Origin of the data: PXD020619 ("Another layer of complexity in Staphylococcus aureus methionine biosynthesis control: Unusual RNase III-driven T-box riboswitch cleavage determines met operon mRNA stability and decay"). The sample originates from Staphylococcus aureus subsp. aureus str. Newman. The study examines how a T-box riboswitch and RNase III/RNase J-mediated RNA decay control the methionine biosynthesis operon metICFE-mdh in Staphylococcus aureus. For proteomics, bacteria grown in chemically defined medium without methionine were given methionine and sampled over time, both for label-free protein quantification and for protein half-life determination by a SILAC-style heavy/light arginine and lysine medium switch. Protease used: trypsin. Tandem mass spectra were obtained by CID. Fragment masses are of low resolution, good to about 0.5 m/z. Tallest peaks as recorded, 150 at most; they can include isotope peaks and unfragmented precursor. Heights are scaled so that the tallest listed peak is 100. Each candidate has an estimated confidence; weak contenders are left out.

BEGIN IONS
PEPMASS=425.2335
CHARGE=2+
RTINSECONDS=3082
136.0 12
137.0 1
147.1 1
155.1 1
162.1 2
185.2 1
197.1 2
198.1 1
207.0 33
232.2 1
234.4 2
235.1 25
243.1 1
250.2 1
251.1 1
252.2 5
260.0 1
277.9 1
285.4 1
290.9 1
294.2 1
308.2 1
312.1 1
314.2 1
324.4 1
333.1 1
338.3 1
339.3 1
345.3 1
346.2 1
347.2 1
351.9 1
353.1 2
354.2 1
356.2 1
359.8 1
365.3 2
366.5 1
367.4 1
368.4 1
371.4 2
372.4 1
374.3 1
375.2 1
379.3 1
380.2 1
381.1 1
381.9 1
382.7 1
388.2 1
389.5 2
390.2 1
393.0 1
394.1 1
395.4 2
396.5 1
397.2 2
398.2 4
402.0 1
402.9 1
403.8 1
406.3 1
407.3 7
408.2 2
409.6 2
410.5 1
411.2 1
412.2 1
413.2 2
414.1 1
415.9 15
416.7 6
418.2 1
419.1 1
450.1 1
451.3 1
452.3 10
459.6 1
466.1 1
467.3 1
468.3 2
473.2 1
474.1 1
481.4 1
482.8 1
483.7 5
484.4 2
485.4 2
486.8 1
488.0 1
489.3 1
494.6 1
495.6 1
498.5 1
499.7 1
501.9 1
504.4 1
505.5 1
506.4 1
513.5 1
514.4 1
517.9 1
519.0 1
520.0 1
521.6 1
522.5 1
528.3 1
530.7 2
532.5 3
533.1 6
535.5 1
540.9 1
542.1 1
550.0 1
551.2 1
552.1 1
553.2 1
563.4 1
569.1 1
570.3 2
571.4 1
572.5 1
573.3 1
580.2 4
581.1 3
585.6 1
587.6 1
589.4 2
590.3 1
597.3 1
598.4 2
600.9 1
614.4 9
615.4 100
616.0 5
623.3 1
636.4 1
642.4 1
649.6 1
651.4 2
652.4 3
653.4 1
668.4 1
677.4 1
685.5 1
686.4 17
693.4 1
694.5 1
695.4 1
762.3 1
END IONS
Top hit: YAYSLPK(+8.01)
Chance of being right: 99%
Other contenders: none close
Chemical formula: C35[13C]6H60N6[15N]2O11; Precursor mass error: +0.1 ppm; Share of listed intensity explained: 53%; Source protein: Probable glycine dehydrogenase (decarboxylating) subunit 2 (gcvPB, A6QH79); Location: 18-24; Taxon: Staphylococcus aureus; Precursor neutral mass: 848.452 Da; Stretches of unproven order: P6-K7
Ions assigned:
- a2, 207.0
- b2, 235.1
- y2, 252.2
- y3, 365.3
- b3, 398.2
- precursor-H2O 2+, 415.9
- y4, 452.3
- b4, 485.4
- y5, 615.4
- y6, 686.4